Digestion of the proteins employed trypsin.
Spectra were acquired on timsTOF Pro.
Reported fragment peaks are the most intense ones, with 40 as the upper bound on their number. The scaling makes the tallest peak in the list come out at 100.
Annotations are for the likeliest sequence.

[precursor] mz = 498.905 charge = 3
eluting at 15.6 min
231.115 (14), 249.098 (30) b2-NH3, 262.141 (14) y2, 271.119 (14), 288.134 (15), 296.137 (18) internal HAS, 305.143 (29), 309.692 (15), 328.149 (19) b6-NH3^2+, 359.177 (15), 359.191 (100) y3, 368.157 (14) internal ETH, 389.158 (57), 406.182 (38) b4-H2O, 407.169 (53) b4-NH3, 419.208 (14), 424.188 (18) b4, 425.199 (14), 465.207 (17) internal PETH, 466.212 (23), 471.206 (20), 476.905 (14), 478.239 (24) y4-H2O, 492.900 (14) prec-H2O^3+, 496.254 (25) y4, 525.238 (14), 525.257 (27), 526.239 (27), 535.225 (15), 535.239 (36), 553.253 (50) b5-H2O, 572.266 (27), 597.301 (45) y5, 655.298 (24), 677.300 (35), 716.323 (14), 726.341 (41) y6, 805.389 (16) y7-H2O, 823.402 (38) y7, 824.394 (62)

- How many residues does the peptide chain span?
  A total of 13 residues.

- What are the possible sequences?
  - QHASFTPETHPDK [99%]

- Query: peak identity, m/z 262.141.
  The identity of the m/z 262.141 peak is y2: the last 2 residues (DK), charge 1+.

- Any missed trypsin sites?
  Zero missed sites.